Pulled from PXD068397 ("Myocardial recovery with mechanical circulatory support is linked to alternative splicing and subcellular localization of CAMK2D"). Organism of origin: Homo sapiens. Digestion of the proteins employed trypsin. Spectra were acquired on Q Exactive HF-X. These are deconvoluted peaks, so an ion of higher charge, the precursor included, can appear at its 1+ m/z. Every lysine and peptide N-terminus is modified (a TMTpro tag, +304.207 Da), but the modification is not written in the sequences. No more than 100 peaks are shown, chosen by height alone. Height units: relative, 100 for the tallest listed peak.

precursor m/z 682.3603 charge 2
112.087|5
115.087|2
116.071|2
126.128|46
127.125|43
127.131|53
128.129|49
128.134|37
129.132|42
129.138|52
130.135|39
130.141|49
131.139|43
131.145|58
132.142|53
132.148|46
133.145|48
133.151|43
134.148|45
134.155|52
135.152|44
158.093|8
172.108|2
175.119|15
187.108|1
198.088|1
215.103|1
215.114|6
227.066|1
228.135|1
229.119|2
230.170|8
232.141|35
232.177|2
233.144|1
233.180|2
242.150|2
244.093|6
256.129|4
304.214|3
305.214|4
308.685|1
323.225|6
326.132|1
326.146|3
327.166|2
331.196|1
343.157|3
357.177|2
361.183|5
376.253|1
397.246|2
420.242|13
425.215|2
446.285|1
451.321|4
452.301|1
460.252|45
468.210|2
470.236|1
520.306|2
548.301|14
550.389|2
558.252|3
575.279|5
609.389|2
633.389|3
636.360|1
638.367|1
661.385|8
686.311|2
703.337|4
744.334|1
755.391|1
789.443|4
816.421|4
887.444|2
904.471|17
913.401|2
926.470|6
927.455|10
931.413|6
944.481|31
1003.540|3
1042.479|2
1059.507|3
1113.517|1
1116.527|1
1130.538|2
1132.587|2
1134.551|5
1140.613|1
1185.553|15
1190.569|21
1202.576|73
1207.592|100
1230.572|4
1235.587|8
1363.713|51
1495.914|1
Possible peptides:
- DQIQDVEGR [0.99]
Chemical formula: C50[13C]7H95N15[15N]2O21 | Error: -0.3 ppm | Explained intensity: 78% | Backbone bonds with an ion: 8 of 8 | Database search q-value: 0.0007 | Protein match: Leucine-rich repeat flightless-interacting protein 2 (LRRFIP2, Q9Y608) | Location: 352-360 | Measured neutral mass: 1362.706 Da | Residues the ladder does not order: none
Assigned peaks: reporter ion at 131.145, reporter ion at 132.142, reporter ion at 127.131, reporter ion at 129.138, reporter ion at 134.155, p at 1363.713, reporter ion at 128.129, reporter ion at 130.141, reporter ion at 133.145, reporter ion at 132.148, reporter ion at 126.128, y4 at 460.252, reporter ion at 134.148, reporter ion at 135.152, reporter ion at 131.139, reporter ion at 127.125, reporter ion at 133.151, reporter ion at 129.132, reporter ion at 130.135, reporter ion at 128.134, y2 at 232.141, y8 at 944.481, b5 at 904.471, y1 at 175.119, b2 at 548.301, b1 at 420.242, y8-NH3 at 927.455, y1-NH3 at 158.093, b3 at 661.385, y2-NH3 at 215.114, y8-H2O at 926.470, y5 at 575.279, y3 at 361.183, immonium R-NH3 at 112.087, y6 at 703.337, tag ion at 305.214, y7 at 816.421, b4 at 789.443, b6 at 1003.540, a3 at 633.389, y5-NH3 at 558.252, b7 at 1132.587, y6-NH3 at 686.311, internal IQD at 357.177, b5-NH3 at 887.444, a2 at 520.306, y2 isotope at 233.144